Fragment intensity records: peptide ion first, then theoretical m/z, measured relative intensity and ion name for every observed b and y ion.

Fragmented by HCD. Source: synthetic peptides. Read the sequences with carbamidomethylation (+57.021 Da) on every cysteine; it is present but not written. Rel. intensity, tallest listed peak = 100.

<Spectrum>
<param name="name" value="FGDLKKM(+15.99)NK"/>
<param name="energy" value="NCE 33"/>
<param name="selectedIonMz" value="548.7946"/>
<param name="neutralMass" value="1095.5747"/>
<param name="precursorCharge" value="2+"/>
<moz>147.113 205.097 261.156 320.124 332.694 389.236 408.191 433.208 446.750 475.260 536.286 561.303 664.381 689.398 777.465 836.433 892.492 949.514</moz>
<intensity>39 26 15 100 3 33 24 9 18 50 35 6 30 9 14 5 8 14</intensity>
<annotation>"y1+" "b2+" "y2+" "b3+" "y5++" "y6++" "y3+" "b4+" "y7++" "y8++" "y4+" "b5+" "y5+" "b6+" "y6+" "b7+" "y7+" "y8+"</annotation>
</Spectrum>

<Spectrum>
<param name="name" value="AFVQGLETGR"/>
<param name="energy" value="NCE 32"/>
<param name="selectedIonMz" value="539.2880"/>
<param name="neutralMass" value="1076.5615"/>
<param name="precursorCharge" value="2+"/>
<moz>175.119 219.113 232.140 318.181 333.188 380.701 430.235 462.231 503.261 575.315 632.336 760.395 859.463</moz>
<intensity>3 69 4 12 14 6 6 17 1 10 100 69 40</intensity>
<annotation>"y1+" "b2+" "y2+" "b3+" "y3+" "y7++" "y8++" "y4+" "b5+" "y5+" "y6+" "y7+" "y8+"</annotation>
</Spectrum>

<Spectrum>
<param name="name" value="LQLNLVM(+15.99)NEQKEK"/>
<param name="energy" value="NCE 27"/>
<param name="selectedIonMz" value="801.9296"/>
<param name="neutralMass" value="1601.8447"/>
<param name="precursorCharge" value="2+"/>
<moz>147.113 242.150 276.155 355.234 404.250 469.277 532.309 567.795 582.361 624.816 661.352 681.358 728.877 745.388 775.394 828.465 922.430 1021.498 1071.550 1134.582 1248.625 1327.704 1361.709 1456.746</moz>
<intensity>10 100 13 21 12 19 10 4 17 18 6 76 11 19 20 4 44 49 5 27 39 3 45 8</intensity>
<annotation>"y1+" "b2+" "y2+" "b3+" "y3+" "b4+" "y4+" "y9++" "b5+" "y10++" "y5+" "y11++" "b12++" "y12++" "y6+" "b7+" "y7+" "y8+" "b9+" "y9+" "y10+" "b11+" "y11+" "b12+"</annotation>
</Spectrum>

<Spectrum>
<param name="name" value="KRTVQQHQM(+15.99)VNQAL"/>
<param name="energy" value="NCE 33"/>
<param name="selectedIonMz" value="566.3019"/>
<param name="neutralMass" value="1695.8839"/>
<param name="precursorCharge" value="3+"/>
<moz>132.102 203.139 285.203 331.198 439.751 485.319 503.781 577.298 626.833 683.854 741.437 747.883 783.402 878.495 1006.554</moz>
<intensity>58 32 1 1 7 2 16 41 45 100 5 88 28 4 2</intensity>
<annotation>"y1+" "y2+" "b2+" "y3+" "b7++" "b4+" "b8++" "b9++" "b10++" "b11++" "b6+" "b12++" "b13++" "b7+" "b8+"</annotation>
</Spectrum>

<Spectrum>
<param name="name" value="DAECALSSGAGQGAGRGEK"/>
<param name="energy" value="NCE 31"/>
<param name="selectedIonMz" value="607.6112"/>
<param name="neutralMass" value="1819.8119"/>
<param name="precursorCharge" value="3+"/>
<moz>147.113 187.071 316.114 333.177 337.683 430.223 465.741 476.145 494.252 537.768 546.299 547.182 581.284 617.337 637.826 660.266 673.345 674.358 744.828 753.360 802.417 817.881 859.438 930.475 987.497 1074.529 1161.561 1274.645</moz>
<intensity>5 36 17 2 1 6 4 4 14 33 5 6 100 4 71 2 80 16 8 81 4 33 13 4 9 8 11 3</intensity>
<annotation>"y1+" "b2+" "b3+" "y3+" "y7++" "y9++" "y10++" "b4+" "y11++" "y12++" "y5+" "b5+" "y13++" "y6+" "y14++" "b6+" "y15++" "y7+" "b16++" "y16++" "y8+" "y17++" "y9+" "y10+" "y11+" "y12+" "y13+" "y14+"</annotation>
</Spectrum>

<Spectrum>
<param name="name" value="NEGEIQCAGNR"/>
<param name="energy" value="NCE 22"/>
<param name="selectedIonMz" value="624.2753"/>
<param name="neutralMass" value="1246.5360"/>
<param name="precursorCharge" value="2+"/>
<moz>175.119 244.093 289.162 301.114 346.183 353.158 409.701 417.220 430.157 502.733 543.241 567.254 577.251 671.299 705.310 818.394 831.330 902.367 947.436 959.389 1004.458 1073.432</moz>
<intensity>5 79 8 11 31 2 6 23 68 15 34 20 70 18 99 70 7 8 16 1 100 3</intensity>
<annotation>"y1+" "b2+" "y2+" "b3+" "y3+" "y6++" "y7++" "y4+" "b4+" "y9++" "b5+" "y10++" "y5+" "b6+" "y6+" "y7+" "b7+" "b8+" "y8+" "b9+" "y9+" "b10+"</annotation>
</Spectrum>

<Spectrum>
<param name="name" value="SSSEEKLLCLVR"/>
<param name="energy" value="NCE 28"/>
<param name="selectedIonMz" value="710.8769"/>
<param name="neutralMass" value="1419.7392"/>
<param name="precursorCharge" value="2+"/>
<moz>175.071 175.119 262.103 274.187 387.271 391.146 451.286 515.807 517.745 520.189 547.302 580.329 623.845 648.284 660.386 667.361 761.368 773.470 874.452 901.565 1030.608 1034.482 1147.566 1159.650 1246.682</moz>
<intensity>9 33 3 15 11 13 11 19 2 23 50 12 70 9 83 21 30 100 16 51 36 5 6 10 17</intensity>
<annotation>"b2+" "y1+" "b3+" "y2+" "y3+" "b4+" "y7++" "y8++" "b9++" "b5+" "y4+" "y9++" "y10++" "b6+" "y5+" "y11++" "b7+" "y6+" "b8+" "y7+" "y8+" "b9+" "b10+" "y9+" "y10+"</annotation>
</Spectrum>

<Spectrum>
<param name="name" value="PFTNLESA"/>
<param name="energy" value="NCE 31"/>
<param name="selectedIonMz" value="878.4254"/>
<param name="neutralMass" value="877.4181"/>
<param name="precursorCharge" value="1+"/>
<moz>245.128 346.176 460.219 573.303 702.346</moz>
<intensity>66 53 100 81 38</intensity>
<annotation>"b2+" "b3+" "b4+" "b5+" "b6+"</annotation>
</Spectrum>